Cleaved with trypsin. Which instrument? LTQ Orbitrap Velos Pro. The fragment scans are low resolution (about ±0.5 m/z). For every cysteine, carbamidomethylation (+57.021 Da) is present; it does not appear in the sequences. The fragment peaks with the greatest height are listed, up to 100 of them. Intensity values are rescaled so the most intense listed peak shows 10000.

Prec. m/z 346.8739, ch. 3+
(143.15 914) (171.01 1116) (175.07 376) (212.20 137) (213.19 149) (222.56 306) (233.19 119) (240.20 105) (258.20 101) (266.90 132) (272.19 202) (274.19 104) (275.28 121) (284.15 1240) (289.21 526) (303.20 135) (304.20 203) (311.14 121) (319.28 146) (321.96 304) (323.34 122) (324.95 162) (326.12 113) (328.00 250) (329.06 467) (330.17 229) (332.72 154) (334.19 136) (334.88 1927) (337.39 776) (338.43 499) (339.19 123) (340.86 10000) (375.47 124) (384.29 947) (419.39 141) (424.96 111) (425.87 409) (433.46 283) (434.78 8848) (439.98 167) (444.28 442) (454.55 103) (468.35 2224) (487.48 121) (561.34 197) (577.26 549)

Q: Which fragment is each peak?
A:
- 175.07: y1 +R
- 444.28: y4 +VAV
- 384.29: y7^2 +SVH
- 434.78: y8^2 +T
- 171.01: b2 +GL
- 272.19: b3 +T
- 577.26: b6-H2O
- 143.15: a2

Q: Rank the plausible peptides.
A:
  GLTSVHVAVR: 0.99

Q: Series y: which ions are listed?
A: y1, y4, y7 and y8.

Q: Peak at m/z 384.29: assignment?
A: Ion y7^2 is the peak at m/z 384.29: the last 7 residues (SVHVAVR), charge 2+.

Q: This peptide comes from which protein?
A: Putative phthiocerol dimycocerosate transporter LppX (lppX, P9WK65), residues 63 to 72.

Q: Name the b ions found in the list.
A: b2 and b3.